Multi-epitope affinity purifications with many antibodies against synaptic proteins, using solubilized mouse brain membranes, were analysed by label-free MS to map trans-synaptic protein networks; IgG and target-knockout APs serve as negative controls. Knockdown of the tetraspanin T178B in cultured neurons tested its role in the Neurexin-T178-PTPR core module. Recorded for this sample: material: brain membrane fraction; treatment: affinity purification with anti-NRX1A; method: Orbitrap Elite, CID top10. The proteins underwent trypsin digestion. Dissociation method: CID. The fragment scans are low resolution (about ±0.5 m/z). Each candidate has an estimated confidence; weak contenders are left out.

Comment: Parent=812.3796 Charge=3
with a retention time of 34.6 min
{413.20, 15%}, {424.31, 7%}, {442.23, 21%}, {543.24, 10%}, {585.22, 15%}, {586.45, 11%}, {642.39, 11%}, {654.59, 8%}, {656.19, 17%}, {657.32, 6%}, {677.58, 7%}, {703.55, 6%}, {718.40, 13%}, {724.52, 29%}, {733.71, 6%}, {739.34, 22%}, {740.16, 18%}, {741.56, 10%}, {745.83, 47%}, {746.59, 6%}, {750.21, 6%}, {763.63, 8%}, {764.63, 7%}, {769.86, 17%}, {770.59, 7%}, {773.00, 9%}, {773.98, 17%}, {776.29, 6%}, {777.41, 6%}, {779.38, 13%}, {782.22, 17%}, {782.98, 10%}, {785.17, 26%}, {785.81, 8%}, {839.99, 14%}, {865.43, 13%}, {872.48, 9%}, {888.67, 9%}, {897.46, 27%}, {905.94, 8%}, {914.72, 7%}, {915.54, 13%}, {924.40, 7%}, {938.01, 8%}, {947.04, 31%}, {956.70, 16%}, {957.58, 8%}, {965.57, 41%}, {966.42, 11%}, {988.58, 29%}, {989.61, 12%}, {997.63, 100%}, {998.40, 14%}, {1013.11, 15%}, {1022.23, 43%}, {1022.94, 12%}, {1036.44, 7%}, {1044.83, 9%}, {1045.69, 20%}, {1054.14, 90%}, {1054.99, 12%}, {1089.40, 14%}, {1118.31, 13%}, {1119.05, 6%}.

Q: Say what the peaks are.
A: 413.20 -> y3+ +HTR | 585.22 -> y5+ +GD | 656.19 -> y6+ +A | 1089.40 -> y10+ | 718.40 -> y13++ +QAM[Oxidation] | 782.22 -> y14++ +Q | 839.99 -> y15++ +D | 897.46 -> y16++ +D | 947.04 -> y17++ +V | 997.63 -> y18++ +T | 1054.14 -> y19++ +L | 745.83 -> y20+++ +K | 442.23 -> b4+ | 543.24 -> b5+ +T | 642.39 -> b6+ +V | 872.48 -> b8+ +DD | 724.52 -> b13++ | 938.01 -> y17-H2O++ | 424.31 -> b4-H2O+ | 739.34 -> b7-H2O+ | 657.32 -> y6+ M+1

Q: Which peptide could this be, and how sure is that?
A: SLKLTVDDQQAM[Oxidation]TGQM[Oxidation]AGDHTR
Confidence: 99%

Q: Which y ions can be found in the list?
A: y3, y5, y6, y10, y13, y14, y15, y16, y17, y18, y19 and y20.

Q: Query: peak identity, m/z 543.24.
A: m/z 543.24 is assigned as b5+, that is, the first 5 residues (SLKLT), charge 1+.

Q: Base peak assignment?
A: For m/z 997.63, the assignment is y18++: the last 18 residues (TVDDQQAMTGQMAGDHTR), charge 2+.